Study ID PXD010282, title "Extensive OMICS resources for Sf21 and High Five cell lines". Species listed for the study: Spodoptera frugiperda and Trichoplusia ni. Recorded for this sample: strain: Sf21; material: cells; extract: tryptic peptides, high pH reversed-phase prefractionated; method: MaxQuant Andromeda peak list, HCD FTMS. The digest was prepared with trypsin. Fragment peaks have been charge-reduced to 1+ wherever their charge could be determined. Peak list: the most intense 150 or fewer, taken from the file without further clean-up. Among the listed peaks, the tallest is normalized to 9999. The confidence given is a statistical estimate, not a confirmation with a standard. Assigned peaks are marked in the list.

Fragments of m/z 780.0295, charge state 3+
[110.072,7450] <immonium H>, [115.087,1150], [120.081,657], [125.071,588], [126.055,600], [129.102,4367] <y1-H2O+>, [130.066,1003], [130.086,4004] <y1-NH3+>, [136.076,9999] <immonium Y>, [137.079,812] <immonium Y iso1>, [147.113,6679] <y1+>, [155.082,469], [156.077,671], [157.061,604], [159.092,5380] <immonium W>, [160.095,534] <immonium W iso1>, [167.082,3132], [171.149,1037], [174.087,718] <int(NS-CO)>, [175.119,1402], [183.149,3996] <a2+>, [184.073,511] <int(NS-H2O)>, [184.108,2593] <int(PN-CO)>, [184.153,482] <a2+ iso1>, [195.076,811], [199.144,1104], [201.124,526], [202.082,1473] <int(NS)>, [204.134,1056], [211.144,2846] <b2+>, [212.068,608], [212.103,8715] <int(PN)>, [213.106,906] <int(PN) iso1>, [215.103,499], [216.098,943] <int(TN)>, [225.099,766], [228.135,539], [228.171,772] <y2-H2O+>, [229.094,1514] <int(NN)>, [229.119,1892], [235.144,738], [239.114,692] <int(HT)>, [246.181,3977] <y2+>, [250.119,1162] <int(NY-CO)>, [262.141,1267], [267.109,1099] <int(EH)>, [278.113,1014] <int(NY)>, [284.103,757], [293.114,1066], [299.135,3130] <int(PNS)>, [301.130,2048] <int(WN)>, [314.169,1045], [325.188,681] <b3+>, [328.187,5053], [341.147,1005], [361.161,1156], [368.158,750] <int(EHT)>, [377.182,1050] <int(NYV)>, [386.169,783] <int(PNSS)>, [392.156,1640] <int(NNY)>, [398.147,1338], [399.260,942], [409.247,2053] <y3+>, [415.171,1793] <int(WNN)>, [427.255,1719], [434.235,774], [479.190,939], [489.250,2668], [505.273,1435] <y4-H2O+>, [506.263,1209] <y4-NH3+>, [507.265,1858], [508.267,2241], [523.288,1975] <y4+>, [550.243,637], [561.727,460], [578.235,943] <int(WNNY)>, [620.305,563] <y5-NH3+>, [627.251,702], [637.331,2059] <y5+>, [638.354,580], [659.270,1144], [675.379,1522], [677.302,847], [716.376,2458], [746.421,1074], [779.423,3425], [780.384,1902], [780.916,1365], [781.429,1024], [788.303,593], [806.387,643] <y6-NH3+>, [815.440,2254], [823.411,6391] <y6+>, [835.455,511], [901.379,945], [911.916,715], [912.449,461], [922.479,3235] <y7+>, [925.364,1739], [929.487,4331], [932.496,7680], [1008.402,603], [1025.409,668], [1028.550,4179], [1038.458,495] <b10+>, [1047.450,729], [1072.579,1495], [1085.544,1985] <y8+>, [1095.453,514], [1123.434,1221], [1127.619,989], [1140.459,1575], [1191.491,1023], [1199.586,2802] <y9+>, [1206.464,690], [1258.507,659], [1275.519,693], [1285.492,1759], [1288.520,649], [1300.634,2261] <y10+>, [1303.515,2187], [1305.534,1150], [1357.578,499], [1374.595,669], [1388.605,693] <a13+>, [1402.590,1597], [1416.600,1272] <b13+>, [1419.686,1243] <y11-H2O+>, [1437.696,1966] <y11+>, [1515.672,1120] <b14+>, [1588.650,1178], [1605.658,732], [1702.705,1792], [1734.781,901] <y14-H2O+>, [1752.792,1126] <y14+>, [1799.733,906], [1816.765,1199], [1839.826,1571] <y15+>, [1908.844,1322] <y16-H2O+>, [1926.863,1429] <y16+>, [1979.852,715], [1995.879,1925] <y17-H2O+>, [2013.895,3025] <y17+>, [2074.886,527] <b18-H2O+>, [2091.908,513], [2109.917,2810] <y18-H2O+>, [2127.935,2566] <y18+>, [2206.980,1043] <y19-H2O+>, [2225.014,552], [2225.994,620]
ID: IPNSSSGEEHTNYVWNNYVK
Confidence: very high
PTMs: none
Molecular formula: C103H148N28O35
Calculated monoisotopic mass: 2337.0662 Da
Error: +0.2 ppm
Measured neutral mass: 2337.067 Da